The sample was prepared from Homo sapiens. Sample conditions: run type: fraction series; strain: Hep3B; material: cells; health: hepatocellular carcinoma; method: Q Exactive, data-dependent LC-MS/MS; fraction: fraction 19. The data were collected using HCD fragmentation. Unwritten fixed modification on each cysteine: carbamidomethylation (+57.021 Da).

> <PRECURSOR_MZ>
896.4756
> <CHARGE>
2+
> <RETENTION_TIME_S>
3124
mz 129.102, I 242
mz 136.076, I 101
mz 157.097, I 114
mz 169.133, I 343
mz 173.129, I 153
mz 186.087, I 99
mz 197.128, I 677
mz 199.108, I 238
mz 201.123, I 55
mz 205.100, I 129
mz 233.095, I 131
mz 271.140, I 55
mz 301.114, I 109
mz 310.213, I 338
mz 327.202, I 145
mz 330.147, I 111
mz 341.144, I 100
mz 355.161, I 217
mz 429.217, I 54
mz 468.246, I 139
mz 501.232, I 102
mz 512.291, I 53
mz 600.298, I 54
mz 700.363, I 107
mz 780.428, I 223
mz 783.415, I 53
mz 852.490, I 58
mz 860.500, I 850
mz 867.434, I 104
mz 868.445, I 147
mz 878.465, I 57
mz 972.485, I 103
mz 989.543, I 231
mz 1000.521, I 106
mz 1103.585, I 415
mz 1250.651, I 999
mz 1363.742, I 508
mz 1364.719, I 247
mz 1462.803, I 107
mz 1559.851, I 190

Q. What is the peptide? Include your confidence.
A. {"TMPVIFNEPLSFLQR": "confident"}

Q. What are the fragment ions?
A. y7+ = 860.500, y8+ +E = 989.543, y9+ +N = 1103.585, y10+ +F = 1250.651, y11+ +I = 1363.742, y12+ +V = 1462.803, y13+ +P = 1559.851, y13++ = 780.428, b2+ +TM = 233.095, b3+ +P = 330.147, b4+ +V = 429.217, a2+ = 205.100, internal PV-CO = 169.133, internal LS-CO = 173.129, internal PV = 197.128, internal LS = 201.123, internal PVI = 310.213, internal NEP = 341.144, internal PVIFNE = 700.363

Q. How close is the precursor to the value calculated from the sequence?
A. The mass error is -1.3 ppm, as the calculated m/z is 896.4767.

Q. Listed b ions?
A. b2, b3 and b4.

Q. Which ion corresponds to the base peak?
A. For m/z 1250.651, the assignment is y10+: the last 10 residues (FNEPLSFLQR), charge 1+.